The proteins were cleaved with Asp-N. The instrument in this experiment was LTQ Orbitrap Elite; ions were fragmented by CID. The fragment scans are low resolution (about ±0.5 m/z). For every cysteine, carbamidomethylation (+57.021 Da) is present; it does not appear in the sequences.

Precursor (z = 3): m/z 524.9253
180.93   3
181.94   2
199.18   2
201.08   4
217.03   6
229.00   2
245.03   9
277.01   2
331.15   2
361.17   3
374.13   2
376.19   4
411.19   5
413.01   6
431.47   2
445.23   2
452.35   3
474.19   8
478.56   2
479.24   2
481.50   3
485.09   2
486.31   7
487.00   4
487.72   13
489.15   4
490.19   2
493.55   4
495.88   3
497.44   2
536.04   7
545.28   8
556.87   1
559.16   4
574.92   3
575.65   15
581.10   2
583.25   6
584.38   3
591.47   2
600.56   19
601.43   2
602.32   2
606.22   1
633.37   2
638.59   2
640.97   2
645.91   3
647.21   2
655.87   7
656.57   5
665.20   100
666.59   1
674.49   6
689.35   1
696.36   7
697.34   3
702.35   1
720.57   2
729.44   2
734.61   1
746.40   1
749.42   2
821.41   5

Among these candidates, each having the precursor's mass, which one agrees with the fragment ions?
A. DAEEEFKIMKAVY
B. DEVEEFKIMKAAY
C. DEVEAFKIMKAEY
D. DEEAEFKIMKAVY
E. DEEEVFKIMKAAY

E fits best.

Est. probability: 98%
Annotated peaks:
mz,ion
217.03,a2
245.03,b2
452.35,y4
486.31,y8(2+)
487.72,b8-17(2+)
495.88,b8(2+)
583.25,y5
600.56,y10(2+)
665.20,y11(2+)